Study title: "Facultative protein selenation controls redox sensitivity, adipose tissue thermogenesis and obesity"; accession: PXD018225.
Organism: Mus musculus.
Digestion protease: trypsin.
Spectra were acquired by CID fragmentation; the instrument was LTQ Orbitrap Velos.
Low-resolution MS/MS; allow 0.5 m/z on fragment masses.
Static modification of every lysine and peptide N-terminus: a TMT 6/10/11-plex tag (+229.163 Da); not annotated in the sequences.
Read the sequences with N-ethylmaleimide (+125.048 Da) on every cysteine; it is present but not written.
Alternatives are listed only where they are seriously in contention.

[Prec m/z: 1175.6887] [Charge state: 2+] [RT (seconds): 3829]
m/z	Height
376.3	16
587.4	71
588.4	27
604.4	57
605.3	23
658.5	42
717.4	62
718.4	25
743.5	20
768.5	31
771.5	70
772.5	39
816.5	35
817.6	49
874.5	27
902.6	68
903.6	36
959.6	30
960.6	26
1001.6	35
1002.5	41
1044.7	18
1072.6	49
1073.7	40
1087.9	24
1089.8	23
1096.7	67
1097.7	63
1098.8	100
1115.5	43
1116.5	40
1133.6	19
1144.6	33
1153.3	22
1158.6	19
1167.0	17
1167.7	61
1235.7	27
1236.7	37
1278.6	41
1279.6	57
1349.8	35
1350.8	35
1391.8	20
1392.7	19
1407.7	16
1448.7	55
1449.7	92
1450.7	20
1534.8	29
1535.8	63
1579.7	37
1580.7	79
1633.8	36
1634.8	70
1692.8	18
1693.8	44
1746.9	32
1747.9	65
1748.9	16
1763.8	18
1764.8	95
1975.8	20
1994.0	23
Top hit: KALMGLYNGQVLCK 0.99
Elemental formula: C98[13C]12H183N22[15N]3O26S2
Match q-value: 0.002
Source protein: Trifunctional enzyme subunit alpha, mitochondrial (Hadha, Q8BMS1)
Cleavage: one end was not made by the enzyme
Matched peaks:
376.3,y1
604.4,y2
717.4,y3
816.5,y4
1001.6,y6
1115.5,y7
1278.6,y8
1391.8,y9
1448.7,y10
1579.7,y11
1692.8,y12
1763.8,y13
587.4,b1
658.5,b2
771.5,b3
902.6,b4
959.6,b5
1072.6,b6
1235.7,b7
1349.8,b8
1534.8,b10
1633.8,b11
817.6,b11(2+)
1746.9,b12
743.5,a3
1044.7,a6
874.5,a4 or b12(2+)
588.4,b1 M+1
605.3,y2 M+1
718.4,y3 M+1
772.5,b3 M+1
903.6,b4 M+1
1073.7,b6 M+1
1350.8,b8 M+1
1392.7,y9 M+1